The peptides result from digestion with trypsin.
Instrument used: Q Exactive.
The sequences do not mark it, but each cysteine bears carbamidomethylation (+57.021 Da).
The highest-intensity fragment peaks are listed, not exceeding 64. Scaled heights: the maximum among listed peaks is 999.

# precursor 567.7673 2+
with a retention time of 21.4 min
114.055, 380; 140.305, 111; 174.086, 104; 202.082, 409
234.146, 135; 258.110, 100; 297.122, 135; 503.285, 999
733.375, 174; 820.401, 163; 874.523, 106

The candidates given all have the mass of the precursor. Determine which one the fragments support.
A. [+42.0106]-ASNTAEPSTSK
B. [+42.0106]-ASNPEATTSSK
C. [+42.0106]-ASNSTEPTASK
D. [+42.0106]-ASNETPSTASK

Answer: C
Matched b and y ions: 3 for A, 3 for B, 5 for C and 3 for D.

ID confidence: 0.99
Identified fragments:
* 234.15 = y2
* 503.29 = y5
* 733.38 = y7
* 820.40 = y8
* 114.06 = b1
* 297.12 = b3-H2O
* 174.09 = SN-CO internal
* 202.08 = SN internal